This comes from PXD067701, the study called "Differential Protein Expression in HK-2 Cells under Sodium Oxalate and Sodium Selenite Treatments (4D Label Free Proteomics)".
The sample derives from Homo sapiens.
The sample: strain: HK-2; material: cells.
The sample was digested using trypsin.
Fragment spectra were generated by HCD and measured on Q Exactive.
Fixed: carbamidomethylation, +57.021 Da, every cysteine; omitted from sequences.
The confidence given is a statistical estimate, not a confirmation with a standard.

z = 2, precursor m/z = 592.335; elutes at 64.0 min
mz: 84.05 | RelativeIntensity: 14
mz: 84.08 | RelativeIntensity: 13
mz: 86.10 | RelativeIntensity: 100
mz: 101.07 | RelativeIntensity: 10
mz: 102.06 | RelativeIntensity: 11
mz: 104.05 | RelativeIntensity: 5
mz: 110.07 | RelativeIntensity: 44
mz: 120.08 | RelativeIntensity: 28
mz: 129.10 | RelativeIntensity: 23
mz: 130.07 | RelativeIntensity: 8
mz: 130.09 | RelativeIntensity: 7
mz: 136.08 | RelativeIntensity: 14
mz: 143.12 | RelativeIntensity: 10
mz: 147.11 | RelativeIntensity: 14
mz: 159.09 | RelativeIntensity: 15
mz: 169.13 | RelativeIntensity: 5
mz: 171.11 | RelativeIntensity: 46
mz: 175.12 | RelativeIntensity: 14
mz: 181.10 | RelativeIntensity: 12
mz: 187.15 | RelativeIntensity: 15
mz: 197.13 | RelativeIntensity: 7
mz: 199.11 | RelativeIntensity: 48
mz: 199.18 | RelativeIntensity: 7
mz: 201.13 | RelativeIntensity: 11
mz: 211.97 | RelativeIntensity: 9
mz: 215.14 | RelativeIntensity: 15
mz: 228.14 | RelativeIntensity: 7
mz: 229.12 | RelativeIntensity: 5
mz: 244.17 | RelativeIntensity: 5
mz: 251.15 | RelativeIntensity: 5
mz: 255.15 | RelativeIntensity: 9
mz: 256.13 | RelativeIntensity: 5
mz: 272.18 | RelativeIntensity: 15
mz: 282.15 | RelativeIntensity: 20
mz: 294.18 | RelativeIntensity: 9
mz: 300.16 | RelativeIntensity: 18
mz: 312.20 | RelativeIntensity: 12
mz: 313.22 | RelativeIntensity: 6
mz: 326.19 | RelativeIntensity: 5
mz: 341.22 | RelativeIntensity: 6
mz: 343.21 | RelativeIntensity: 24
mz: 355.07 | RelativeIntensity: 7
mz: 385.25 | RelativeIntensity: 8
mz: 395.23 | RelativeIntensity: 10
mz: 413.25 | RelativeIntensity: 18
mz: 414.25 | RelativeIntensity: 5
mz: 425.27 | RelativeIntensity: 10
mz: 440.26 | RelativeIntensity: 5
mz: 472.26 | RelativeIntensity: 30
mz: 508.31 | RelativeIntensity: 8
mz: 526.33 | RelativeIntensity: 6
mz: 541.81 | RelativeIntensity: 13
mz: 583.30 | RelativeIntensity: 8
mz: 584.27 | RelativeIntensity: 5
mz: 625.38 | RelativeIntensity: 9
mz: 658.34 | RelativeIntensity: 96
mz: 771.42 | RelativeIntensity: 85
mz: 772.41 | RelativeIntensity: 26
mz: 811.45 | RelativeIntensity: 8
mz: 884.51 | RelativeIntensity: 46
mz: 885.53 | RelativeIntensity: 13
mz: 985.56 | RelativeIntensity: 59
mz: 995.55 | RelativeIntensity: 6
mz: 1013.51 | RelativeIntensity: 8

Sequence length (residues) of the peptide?
Length: 10 residues.

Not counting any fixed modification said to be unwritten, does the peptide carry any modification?
No modification to report.

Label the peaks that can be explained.
175.12 y1 +R | 272.18 y2 +P | 343.21 y3 +A | 472.26 y4 +E | 658.34 y5 +W | 771.42 y6 +L | 884.51 y7 +L | 985.56 y8 +T | 541.81 y9^2 +P | 199.11 b2 +TP | 300.16 b3 +T | 413.25 b4 +L | 526.33 b5 +L | 255.15 y2-NH3 | 326.19 y3-NH3 | 181.10 b2-H2O | 282.15 b3-H2O | 395.23 b4-H2O | 508.31 b5-H2O | 171.11 a2 | 385.25 a4 | 187.15 int(TL-CO) | 197.13 int(TL-H2O) | 215.14 int(TL) | 294.18 int(PTL-H2O) | 312.20 int(PTL) | 84.05 Imm-E-H2O | 86.10 Imm-L/I | 102.06 Imm-E | 159.09 Imm-W

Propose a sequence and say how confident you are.
1) TPTLLWEAPR | 0.99

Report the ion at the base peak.
What appears at m/z 86.10 is Imm-L/I, namely the immonium ion of leucine or isoleucine.

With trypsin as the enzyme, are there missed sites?
No, none.